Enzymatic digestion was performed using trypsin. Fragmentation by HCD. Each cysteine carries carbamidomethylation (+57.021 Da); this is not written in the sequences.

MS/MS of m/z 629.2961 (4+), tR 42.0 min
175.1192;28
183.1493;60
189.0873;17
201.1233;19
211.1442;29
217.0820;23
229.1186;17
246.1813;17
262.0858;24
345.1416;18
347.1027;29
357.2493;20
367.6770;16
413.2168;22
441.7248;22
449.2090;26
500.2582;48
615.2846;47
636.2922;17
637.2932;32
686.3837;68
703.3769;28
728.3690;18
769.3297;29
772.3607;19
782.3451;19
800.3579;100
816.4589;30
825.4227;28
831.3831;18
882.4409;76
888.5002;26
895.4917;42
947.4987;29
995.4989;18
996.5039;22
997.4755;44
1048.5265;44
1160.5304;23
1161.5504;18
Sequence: SPSHLDYPISEQYDGPLDSTHR
Probability correct: 0.99
Monoisotopic mass: 2513.1459 Da; Precursor mass error: +3.7 ppm; Cleavages seen: 11 of 21; Precursor neutral mass: 2513.155 Da; Stretches of unproven order: S1-D6, I9-Q12, S19-H21
Peak labels:
ion	m/z
y1+	175.1192
internal PI-CO	183.1493
internal ST	189.0873
internal IS	201.1233
internal PI	211.1442
internal SE	217.0820
internal LD	229.1186
internal SEQ	345.1416
y7++	413.2168
y8++	441.7248
b8++	449.2090
y4+	500.2582
y5+	615.2846
y11-NH3++	636.2922
b6+	637.2932
y6+	728.3690
a7+	772.3607
b7-H2O+	782.3451
b7+	800.3579
y7+	825.4227
y8+	882.4409
y9+	997.4755
y10+	1160.5304